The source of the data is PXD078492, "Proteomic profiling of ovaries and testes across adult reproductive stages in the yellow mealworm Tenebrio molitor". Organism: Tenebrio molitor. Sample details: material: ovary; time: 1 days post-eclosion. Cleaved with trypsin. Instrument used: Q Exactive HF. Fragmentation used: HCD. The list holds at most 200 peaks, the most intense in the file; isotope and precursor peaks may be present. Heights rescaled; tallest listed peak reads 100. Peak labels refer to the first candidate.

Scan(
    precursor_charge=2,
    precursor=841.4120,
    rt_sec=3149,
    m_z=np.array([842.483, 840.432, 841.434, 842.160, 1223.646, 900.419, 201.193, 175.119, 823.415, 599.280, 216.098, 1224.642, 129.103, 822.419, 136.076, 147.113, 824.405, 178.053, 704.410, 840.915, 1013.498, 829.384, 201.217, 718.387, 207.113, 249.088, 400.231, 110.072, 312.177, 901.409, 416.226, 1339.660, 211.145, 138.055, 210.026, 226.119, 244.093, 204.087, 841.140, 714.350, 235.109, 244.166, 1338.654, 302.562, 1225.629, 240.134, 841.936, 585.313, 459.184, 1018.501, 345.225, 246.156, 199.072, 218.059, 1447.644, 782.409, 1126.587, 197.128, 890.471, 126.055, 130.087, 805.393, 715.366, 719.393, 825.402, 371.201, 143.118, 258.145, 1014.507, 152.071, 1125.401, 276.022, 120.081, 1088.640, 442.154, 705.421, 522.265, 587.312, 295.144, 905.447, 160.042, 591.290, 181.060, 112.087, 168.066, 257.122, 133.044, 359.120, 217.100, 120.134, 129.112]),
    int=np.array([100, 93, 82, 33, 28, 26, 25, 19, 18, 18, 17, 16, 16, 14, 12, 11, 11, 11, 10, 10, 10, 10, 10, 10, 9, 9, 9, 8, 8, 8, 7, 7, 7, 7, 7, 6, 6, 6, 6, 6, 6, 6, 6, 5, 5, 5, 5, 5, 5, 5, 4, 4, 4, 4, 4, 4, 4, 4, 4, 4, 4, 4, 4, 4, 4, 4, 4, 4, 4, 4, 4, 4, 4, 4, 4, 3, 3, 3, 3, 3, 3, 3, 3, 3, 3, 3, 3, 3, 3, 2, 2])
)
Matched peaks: 175.119 y1; 400.231 y3; 585.313 y5; 714.350 y6; 829.384 y7; 900.419 y8; 1013.498 y9; 1126.587 y10; 1223.646 y11; 1338.654 y12; 216.098 b2; 459.184 b4; 782.409 b7; 199.072 b2-NH3; 442.154 b4-NH3; 359.120 int DEN; 112.087 imm(R-NH3); 217.100 b2 M+1; 1014.507 y9 M+1; 1224.642 y11 M+1; 1339.660 y12 M+1
Candidate: SQQDPLIADENAPQR (prob. 0.99)
Modifications: none
Theoretical neutral mass: 1680.8067 Da
Mass error: +1.6 ppm
Share of listed intensity explained: 21%
Cleavages seen: 11 of 14
From protein: Peptide-N(4)-(N-acetyl-beta-glucosaminyl)asparagine amidase (GEV33_011103, A0A8J6LA29)
Position in protein: 900-914
Protein's organism: Tenebrio molitor
Residues whose order the peaks leave open: S1-Q2, N11-A12, P13-Q14